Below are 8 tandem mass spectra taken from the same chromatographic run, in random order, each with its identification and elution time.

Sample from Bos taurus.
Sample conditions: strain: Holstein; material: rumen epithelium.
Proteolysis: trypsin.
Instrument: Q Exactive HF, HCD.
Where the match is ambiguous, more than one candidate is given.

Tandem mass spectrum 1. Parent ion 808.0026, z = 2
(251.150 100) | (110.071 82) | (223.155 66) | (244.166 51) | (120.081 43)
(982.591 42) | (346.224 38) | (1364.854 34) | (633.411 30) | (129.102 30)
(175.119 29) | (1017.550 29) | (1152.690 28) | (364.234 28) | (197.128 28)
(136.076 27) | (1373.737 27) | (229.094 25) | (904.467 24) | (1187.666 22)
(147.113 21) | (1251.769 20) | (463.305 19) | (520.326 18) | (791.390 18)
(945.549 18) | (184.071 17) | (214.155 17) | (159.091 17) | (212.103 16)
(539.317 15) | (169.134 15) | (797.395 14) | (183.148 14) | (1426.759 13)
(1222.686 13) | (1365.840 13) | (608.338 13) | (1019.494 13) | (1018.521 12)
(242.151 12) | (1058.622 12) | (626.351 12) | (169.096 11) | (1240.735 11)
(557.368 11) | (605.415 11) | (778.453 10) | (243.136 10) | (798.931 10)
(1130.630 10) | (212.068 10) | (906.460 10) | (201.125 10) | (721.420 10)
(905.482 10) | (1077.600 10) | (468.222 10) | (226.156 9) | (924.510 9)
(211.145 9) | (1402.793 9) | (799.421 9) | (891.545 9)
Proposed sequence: HLLVGLPSGAILSLPK
Est. probability: 99%
Next best: n/a
Annotated peaks:
(251.150 100) (b2) | (110.071 82) (H immonium) | (223.155 66) (a2) | (244.166 51) (y2) | (120.081 43) (?)
(982.591 42) (y10) | (346.224 38) (b3-18) | (1364.854 34) (y14) | (633.411 30) (b6) | (129.102 30) (y1-18)
(175.119 29) (?) | (1017.550 29) (?) | (1152.690 28) (y12) | (364.234 28) (b3) | (197.128 28) (?)
(136.076 27) (?) | (1373.737 27) (?) | (229.094 25) (?) | (904.467 24) (?) | (1187.666 22) (?)
(147.113 21) (y1) | (1251.769 20) (y13) | (463.305 19) (b4) | (520.326 18) (b5) | (791.390 18) (?)
(945.549 18) (b10) | (184.071 17) (?) | (214.155 17) (?) | (159.091 17) (?) | (212.103 16) (?)
(539.317 15) (internal PSGAIL) | (169.134 15) (?) | (797.395 14) (?) | (183.148 14) (internal LP-28) | (1426.759 13) (?)
(1222.686 13) (?) | (1365.840 13) (?) | (608.338 13) (?) | (1019.494 13) (?) | (1018.521 12) (?)
(242.151 12) (internal GAI) | (1058.622 12) (b11) | (626.351 12) (?) | (169.096 11) (?) | (1240.735 11) (b13-18)
(557.368 11) (y5) | (605.415 11) (a6) | (778.453 10) (?) | (243.136 10) (?) | (798.931 10) (?)
(1130.630 10) (?) | (212.068 10) (?) | (906.460 10) (?) | (201.125 10) (internal LS) | (721.420 10) (?)
(905.482 10) (?) | (1077.600 10) (?) | (468.222 10) (?) | (226.156 9) (y2-18) | (924.510 9) (?)
(211.145 9) (internal LP) | (1402.793 9) (?) | (799.421 9) (?) | (891.545 9) (?)
tR = 52.5 min

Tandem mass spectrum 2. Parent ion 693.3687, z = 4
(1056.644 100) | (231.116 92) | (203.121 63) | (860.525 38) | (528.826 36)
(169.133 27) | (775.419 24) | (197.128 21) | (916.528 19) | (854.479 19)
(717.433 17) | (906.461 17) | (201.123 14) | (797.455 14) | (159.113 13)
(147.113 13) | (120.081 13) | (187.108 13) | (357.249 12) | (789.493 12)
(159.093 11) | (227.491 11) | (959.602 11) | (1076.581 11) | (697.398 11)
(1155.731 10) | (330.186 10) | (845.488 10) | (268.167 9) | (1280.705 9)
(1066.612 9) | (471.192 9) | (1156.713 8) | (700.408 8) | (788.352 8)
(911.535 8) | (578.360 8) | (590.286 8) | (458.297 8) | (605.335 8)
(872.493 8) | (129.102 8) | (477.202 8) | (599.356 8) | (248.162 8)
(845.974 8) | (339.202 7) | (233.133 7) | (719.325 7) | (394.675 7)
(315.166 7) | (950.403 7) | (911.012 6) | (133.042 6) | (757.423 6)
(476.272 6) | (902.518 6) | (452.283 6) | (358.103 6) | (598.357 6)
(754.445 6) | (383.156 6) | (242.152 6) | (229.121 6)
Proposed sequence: M(+15.99)LTDLEC(+57.02)AINSLIDVYHKYSLKK
Est. probability: 90%
Next best: n/a
Annotated peaks:
(1056.644 100) (?) | (231.116 92) (?) | (203.121 63) (?) | (860.525 38) (?) | (528.826 36) (?)
(169.133 27) (?) | (775.419 24) (?) | (197.128 21) (b2-64) | (916.528 19) (?) | (854.479 19) (y14^2)
(717.433 17) (?) | (906.461 17) (?) | (201.123 14) (?) | (797.455 14) (y13^2) | (159.113 13) (y4^3)
(147.113 13) (y1) | (120.081 13) (?) | (187.108 13) (?) | (357.249 12) (?) | (789.493 12) (?)
(159.093 11) (?) | (227.491 11) (?) | (959.602 11) (?) | (1076.581 11) (?) | (697.398 11) (y11^2)
(1155.731 10) (?) | (330.186 10) (?) | (845.488 10) (?) | (268.167 9) (?) | (1280.705 9) (y10)
(1066.612 9) (y8) | (471.192 9) (?) | (1156.713 8) (?) | (700.408 8) (?) | (788.352 8) (?)
(911.535 8) (?) | (578.360 8) (?) | (590.286 8) (b5) | (458.297 8) (y4-17) | (605.335 8) (?)
(872.493 8) (?) | (129.102 8) (y1-18) | (477.202 8) (b4) | (599.356 8) (?) | (248.162 8) (?)
(845.974 8) (y14-17^2) | (339.202 7) (?) | (233.133 7) (a2) | (719.325 7) (b6) | (394.675 7) (?)
(315.166 7) (?) | (950.403 7) (b8) | (911.012 6) (y15^2) | (133.042 6) (C(cam) immonium) | (757.423 6) (?)
(476.272 6) (?) | (902.518 6) (y15-17^2) | (452.283 6) (?) | (358.103 6) (?) | (598.357 6) (?)
(754.445 6) (?) | (383.156 6) (?) | (242.152 6) (?) | (229.121 6) (?)
tR = 54.6 min

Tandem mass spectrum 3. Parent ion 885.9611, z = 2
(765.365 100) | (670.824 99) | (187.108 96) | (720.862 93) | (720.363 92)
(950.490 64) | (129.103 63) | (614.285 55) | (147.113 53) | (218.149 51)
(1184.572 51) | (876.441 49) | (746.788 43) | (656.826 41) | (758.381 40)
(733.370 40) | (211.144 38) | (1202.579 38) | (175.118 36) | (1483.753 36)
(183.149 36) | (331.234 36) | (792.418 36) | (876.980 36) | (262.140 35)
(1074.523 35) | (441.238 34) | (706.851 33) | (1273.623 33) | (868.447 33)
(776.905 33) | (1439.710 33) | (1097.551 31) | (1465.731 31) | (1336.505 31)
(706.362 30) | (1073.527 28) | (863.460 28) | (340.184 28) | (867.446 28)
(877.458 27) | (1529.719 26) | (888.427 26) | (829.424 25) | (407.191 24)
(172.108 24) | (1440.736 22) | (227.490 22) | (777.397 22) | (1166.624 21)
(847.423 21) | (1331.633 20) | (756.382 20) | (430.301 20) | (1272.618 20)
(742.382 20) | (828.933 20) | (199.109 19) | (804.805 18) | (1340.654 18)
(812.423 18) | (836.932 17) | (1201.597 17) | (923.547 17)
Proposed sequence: LKPTM(+15.99)SFSATSASSLAR
Est. probability: 99%
Next best: n/a
Annotated peaks:
(765.365 100) (y15^2) | (670.824 99) (?) | (187.108 96) (?) | (720.862 93) (?) | (720.363 92) (?)
(950.490 64) (y10) | (129.103 63) (?) | (614.285 55) (?) | (147.113 53) (?) | (218.149 51) (?)
(1184.572 51) (y12) | (876.441 49) (?) | (746.788 43) (?) | (656.826 41) (?) | (758.381 40) (?)
(733.370 40) (y15-64^2) | (211.144 38) (?) | (1202.579 38) (?) | (175.118 36) (y1) | (1483.753 36) (?)
(183.149 36) (?) | (331.234 36) (?) | (792.418 36) (y8) | (876.980 36) (?) | (262.140 35) (?)
(1074.523 35) (?) | (441.238 34) (?) | (706.851 33) (b14^2) | (1273.623 33) (?) | (868.447 33) (?)
(776.905 33) (?) | (1439.710 33) (?) | (1097.551 31) (y11) | (1465.731 31) (y15-64) | (1336.505 31) (?)
(706.362 30) (?) | (1073.527 28) (?) | (863.460 28) (y9) | (340.184 28) (?) | (867.446 28) (?)
(877.458 27) (parent-17^2) | (1529.719 26) (y15) | (888.427 26) (?) | (829.424 25) (y16^2) | (407.191 24) (internal FSAT)
(172.108 24) (?) | (1440.736 22) (?) | (227.490 22) (?) | (777.397 22) (?) | (1166.624 21) (?)
(847.423 21) (?) | (1331.633 20) (y13) | (756.382 20) (?) | (430.301 20) (?) | (1272.618 20) (?)
(742.382 20) (?) | (828.933 20) (?) | (199.109 19) (?) | (804.805 18) (?) | (1340.654 18) (?)
(812.423 18) (?) | (836.932 17) (?) | (1201.597 17) (?) | (923.547 17) (?)
tR = 25.4 min

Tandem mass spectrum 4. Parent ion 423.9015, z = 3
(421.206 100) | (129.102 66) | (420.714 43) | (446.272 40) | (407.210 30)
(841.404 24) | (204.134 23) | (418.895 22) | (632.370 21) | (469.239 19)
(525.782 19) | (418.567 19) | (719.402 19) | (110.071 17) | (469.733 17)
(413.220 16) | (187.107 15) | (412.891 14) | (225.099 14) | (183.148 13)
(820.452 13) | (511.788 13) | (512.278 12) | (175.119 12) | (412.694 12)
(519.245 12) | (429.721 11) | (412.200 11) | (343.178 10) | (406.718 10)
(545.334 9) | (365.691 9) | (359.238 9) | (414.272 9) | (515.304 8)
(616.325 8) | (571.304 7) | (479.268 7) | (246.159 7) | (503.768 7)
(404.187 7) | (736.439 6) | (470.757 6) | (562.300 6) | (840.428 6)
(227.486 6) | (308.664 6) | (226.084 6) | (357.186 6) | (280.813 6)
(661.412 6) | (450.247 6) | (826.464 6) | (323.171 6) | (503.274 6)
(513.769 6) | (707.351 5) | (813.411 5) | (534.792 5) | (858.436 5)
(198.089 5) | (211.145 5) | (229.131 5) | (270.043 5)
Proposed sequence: KPSHTSSVSIAR
Est. probability: 99%
Next best: n/a
Annotated peaks:
(421.206 100) (?) | (129.102 66) (?) | (420.714 43) (?) | (446.272 40) (y4) | (407.210 30) (?)
(841.404 24) (?) | (204.134 23) (?) | (418.895 22) (?) | (632.370 21) (y6) | (469.239 19) (?)
(525.782 19) (?) | (418.567 19) (?) | (719.402 19) (y7) | (110.071 17) (H immonium) | (469.733 17) (?)
(413.220 16) (?) | (187.107 15) (?) | (412.891 14) (?) | (225.099 14) (?) | (183.148 13) (?)
(820.452 13) (y8) | (511.788 13) (?) | (512.278 12) (?) | (175.119 12) (y1) | (412.694 12) (?)
(519.245 12) (?) | (429.721 11) (?) | (412.200 11) (?) | (343.178 10) (?) | (406.718 10) (?)
(545.334 9) (y5) | (365.691 9) (?) | (359.238 9) (y3) | (414.272 9) (?) | (515.304 8) (?)
(616.325 8) (?) | (571.304 7) (y11^2) | (479.268 7) (y9^2) | (246.159 7) (y2) | (503.768 7) (b10-18^2)
(404.187 7) (?) | (736.439 6) (?) | (470.757 6) (?) | (562.300 6) (y11-18^2) | (840.428 6) (?)
(227.486 6) (?) | (308.664 6) (?) | (226.084 6) (?) | (357.186 6) (?) | (280.813 6) (?)
(661.412 6) (?) | (450.247 6) (b4) | (826.464 6) (?) | (323.171 6) (?) | (503.274 6) (?)
(513.769 6) (y10-18^2) | (707.351 5) (b7-18) | (813.411 5) (?) | (534.792 5) (?) | (858.436 5) (?)
(198.089 5) (?) | (211.145 5) (?) | (229.131 5) (y2-17) | (270.043 5) (?)
tR = 8.0 min

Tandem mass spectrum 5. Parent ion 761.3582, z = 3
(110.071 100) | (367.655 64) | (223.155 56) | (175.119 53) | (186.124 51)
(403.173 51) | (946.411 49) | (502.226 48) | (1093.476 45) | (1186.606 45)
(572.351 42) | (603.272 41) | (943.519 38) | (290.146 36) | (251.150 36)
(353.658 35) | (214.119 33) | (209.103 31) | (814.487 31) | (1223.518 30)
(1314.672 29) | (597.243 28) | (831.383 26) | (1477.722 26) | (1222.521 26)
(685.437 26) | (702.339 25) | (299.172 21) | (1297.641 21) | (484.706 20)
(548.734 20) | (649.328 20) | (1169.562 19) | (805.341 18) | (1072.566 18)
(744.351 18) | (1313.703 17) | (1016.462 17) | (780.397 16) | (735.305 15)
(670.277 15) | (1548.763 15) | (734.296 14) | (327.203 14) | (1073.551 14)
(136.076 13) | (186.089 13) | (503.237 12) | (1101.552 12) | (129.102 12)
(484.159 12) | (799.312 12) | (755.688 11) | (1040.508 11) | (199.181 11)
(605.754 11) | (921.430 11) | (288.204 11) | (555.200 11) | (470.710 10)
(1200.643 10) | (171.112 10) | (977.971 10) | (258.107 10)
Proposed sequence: HIDC(+57.02)AHAYQNEEEIGQVIR
Est. probability: 99%
Next best: n/a
Annotated peaks:
(110.071 100) (H immonium) | (367.655 64) (b6^2) | (223.155 56) (a2) | (175.119 53) (y1) | (186.124 51) (?)
(403.173 51) (b7^2) | (946.411 49) (?) | (502.226 48) (?) | (1093.476 45) (?) | (1186.606 45) (y10)
(572.351 42) (y5) | (603.272 41) (?) | (943.519 38) (y8) | (290.146 36) (?) | (251.150 36) (b2)
(353.658 35) (?) | (214.119 33) (?) | (209.103 31) (internal AH) | (814.487 31) (?) | (1223.518 30) (?)
(1314.672 29) (y11) | (597.243 28) (b5) | (831.383 26) (?) | (1477.722 26) (y12) | (1222.521 26) (?)
(685.437 26) (y6) | (702.339 25) (?) | (299.172 21) (?) | (1297.641 21) (y11-17) | (484.706 20) (b8^2)
(548.734 20) (b9^2) | (649.328 20) (y11-17^2) | (1169.562 19) (?) | (805.341 18) (b7) | (1072.566 18) (y9)
(744.351 18) (?) | (1313.703 17) (?) | (1016.462 17) (y17^2) | (780.397 16) (?) | (735.305 15) (?)
(670.277 15) (b11^2) | (1548.763 15) (y13) | (734.296 14) (b6) | (327.203 14) (?) | (1073.551 14) (?)
(136.076 13) (Y immonium) | (186.089 13) (?) | (503.237 12) (?) | (1101.552 12) (?) | (129.102 12) (?)
(484.159 12) (internal DC(+57.02)AH) | (799.312 12) (b13^2) | (755.688 11) (parent-17^3) | (1040.508 11) (?) | (199.181 11) (?)
(605.754 11) (b10^2) | (921.430 11) (?) | (288.204 11) (y2) | (555.200 11) (?) | (470.710 10) (?)
(1200.643 10) (?) | (171.112 10) (?) | (977.971 10) (?) | (258.107 10) (?)
Probable second peptide in the scan: LGQEFDEVTPDDR (2+, m/z 760.85): b2 171.112, y2 290.146, b3 299.172, y4 502.226, y5 603.272, y6 702.339, y7 831.383, y8 946.411, y9 1093.476, y10 1222.521
tR = 29.0 min

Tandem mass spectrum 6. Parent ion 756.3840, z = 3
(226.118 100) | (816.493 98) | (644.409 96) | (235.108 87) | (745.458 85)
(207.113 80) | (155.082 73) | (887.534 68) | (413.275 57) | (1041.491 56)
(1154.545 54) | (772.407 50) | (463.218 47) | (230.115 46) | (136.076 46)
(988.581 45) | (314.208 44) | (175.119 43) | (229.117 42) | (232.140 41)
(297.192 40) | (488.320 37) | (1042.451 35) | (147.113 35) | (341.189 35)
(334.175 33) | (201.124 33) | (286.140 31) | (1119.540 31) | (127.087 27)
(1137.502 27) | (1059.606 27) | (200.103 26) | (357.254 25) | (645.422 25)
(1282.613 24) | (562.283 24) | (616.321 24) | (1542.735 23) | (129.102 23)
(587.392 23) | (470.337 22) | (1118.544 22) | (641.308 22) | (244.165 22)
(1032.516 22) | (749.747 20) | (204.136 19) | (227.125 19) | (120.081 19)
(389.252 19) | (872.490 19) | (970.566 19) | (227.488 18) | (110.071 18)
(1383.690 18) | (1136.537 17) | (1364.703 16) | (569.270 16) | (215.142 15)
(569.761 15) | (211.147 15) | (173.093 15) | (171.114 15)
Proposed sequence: SFVEVTEEGTEATAATGVVITR
Est. probability: 99%
Next best: n/a
Annotated peaks:
(226.118 100) (?) | (816.493 98) (y8) | (644.409 96) (y6) | (235.108 87) (b2) | (745.458 85) (y7)
(207.113 80) (a2) | (155.082 73) (?) | (887.534 68) (y9) | (413.275 57) (internal VVIT) | (1041.491 56) (?)
(1154.545 54) (?) | (772.407 50) (?) | (463.218 47) (b4) | (230.115 46) (internal ATG) | (136.076 46) (?)
(988.581 45) (y10) | (314.208 44) (internal VIT) | (175.119 43) (y1) | (229.117 42) (?) | (232.140 41) (?)
(297.192 40) (?) | (488.320 37) (y4) | (1042.451 35) (?) | (147.113 35) (?) | (341.189 35) (?)
(334.175 33) (b3) | (201.124 33) (?) | (286.140 31) (?) | (1119.540 31) (?) | (127.087 27) (?)
(1137.502 27) (?) | (1059.606 27) (y11) | (200.103 26) (?) | (357.254 25) (?) | (645.422 25) (?)
(1282.613 24) (?) | (562.283 24) (b5) | (616.321 24) (?) | (1542.735 23) (?) | (129.102 23) (?)
(587.392 23) (y5) | (470.337 22) (?) | (1118.544 22) (?) | (641.308 22) (?) | (244.165 22) (?)
(1032.516 22) (?) | (749.747 20) (?) | (204.136 19) (?) | (227.125 19) (?) | (120.081 19) (F immonium)
(389.252 19) (y3) | (872.490 19) (?) | (970.566 19) (y10-18) | (227.488 18) (?) | (110.071 18) (?)
(1383.690 18) (?) | (1136.537 17) (?) | (1364.703 16) (?) | (569.270 16) (?) | (215.142 15) (?)
(569.761 15) (?) | (211.147 15) (?) | (173.093 15) (?) | (171.114 15) (?)
Probable second peptide in the scan: GPAVGIDLGTTYSC(+57.02)VGVFQHGK (3+, m/z 755.04): y1 147.113, b2 155.082, y2 204.136, b3 226.118, y5 616.321, y7 772.407, y10 1118.544
tR = 46.1 min

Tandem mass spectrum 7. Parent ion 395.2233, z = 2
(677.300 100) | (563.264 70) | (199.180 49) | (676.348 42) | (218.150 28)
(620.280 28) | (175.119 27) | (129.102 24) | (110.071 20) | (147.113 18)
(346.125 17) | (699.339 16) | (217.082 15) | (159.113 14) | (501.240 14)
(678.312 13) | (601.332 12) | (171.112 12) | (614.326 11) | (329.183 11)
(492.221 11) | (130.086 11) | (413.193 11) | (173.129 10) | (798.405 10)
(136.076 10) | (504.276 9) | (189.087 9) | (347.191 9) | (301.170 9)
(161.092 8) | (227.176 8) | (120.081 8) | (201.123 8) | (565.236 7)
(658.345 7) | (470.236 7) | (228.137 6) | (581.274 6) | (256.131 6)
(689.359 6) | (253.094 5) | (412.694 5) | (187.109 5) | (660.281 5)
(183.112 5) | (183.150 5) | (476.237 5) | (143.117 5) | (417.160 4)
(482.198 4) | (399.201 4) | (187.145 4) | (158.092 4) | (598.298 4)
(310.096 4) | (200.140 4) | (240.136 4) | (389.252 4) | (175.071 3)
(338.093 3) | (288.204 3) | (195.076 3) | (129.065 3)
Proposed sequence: ILSEEAK
Est. probability: 99%
Next best: n/a
Annotated peaks:
(677.300 100) (?) | (563.264 70) (y5) | (199.180 49) (a2) | (676.348 42) (y6) | (218.150 28) (y2)
(620.280 28) (?) | (175.119 27) (?) | (129.102 24) (y1-18) | (110.071 20) (?) | (147.113 18) (y1)
(346.125 17) (internal SEE) | (699.339 16) (?) | (217.082 15) (?) | (159.113 14) (?) | (501.240 14) (?)
(678.312 13) (?) | (601.332 12) (?) | (171.112 12) (?) | (614.326 11) (?) | (329.183 11) (y3-18)
(492.221 11) (?) | (130.086 11) (y1-17) | (413.193 11) (?) | (173.129 10) (?) | (798.405 10) (?)
(136.076 10) (?) | (504.276 9) (?) | (189.087 9) (?) | (347.191 9) (y3) | (301.170 9) (?)
(161.092 8) (?) | (227.176 8) (b2) | (120.081 8) (?) | (201.123 8) (y2-17) | (565.236 7) (?)
(658.345 7) (y6-18) | (470.236 7) (?) | (228.137 6) (?) | (581.274 6) (?) | (256.131 6) (?)
(689.359 6) (?) | (253.094 5) (?) | (412.694 5) (?) | (187.109 5) (?) | (660.281 5) (?)
(183.112 5) (?) | (183.150 5) (?) | (476.237 5) (y4) | (143.117 5) (?) | (417.160 4) (internal SEEA)
(482.198 4) (?) | (399.201 4) (?) | (187.145 4) (?) | (158.092 4) (?) | (598.298 4) (?)
(310.096 4) (?) | (200.140 4) (y2-18) | (240.136 4) (?) | (389.252 4) (?) | (175.071 3) (?)
(338.093 3) (?) | (288.204 3) (?) | (195.076 3) (?) | (129.065 3) (?)
tR = 9.9 min

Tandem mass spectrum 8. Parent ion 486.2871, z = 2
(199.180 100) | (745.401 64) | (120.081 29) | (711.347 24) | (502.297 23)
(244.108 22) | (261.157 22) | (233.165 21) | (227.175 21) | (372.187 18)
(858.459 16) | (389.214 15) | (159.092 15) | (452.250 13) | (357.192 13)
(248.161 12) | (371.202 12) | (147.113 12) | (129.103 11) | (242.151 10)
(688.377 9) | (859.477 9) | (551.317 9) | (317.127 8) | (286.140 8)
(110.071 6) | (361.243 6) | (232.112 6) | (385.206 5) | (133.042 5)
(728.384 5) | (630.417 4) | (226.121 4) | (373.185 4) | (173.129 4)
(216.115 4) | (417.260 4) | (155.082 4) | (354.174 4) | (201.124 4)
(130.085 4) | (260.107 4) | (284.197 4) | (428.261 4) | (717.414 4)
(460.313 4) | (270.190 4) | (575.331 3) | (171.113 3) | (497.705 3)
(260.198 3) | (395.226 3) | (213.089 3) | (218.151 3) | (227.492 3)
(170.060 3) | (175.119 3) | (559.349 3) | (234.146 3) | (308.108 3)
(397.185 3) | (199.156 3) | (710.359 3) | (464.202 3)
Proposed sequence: LLGWIQNK
Est. probability: 99%
Next best: n/a
Annotated peaks:
(199.180 100) (a2) | (745.401 64) (y6) | (120.081 29) (?) | (711.347 24) (?) | (502.297 23) (y4)
(244.108 22) (internal GW) | (261.157 22) (y2) | (233.165 21) (?) | (227.175 21) (b2) | (372.187 18) (y3-17)
(858.459 16) (?) | (389.214 15) (y3) | (159.092 15) (W immonium) | (452.250 13) (?) | (357.192 13) (internal LGW)
(248.161 12) (?) | (371.202 12) (y3-18) | (147.113 12) (y1) | (129.103 11) (y1-18) | (242.151 10) (internal IQ)
(688.377 9) (y5) | (859.477 9) (?) | (551.317 9) (?) | (317.127 8) (?) | (286.140 8) (?)
(110.071 6) (?) | (361.243 6) (?) | (232.112 6) (?) | (385.206 5) (?) | (133.042 5) (?)
(728.384 5) (?) | (630.417 4) (?) | (226.121 4) (?) | (373.185 4) (?) | (173.129 4) (?)
(216.115 4) (internal GW-28) | (417.260 4) (?) | (155.082 4) (?) | (354.174 4) (?) | (201.124 4) (?)
(130.085 4) (y1-17) | (260.107 4) (?) | (284.197 4) (b3) | (428.261 4) (?) | (717.414 4) (?)
(460.313 4) (?) | (270.190 4) (?) | (575.331 3) (?) | (171.113 3) (internal LG) | (497.705 3) (?)
(260.198 3) (?) | (395.226 3) (?) | (213.089 3) (?) | (218.151 3) (?) | (227.492 3) (?)
(170.060 3) (?) | (175.119 3) (?) | (559.349 3) (?) | (234.146 3) (?) | (308.108 3) (?)
(397.185 3) (?) | (199.156 3) (?) | (710.359 3) (?) | (464.202 3) (?)
tR = 37.8 min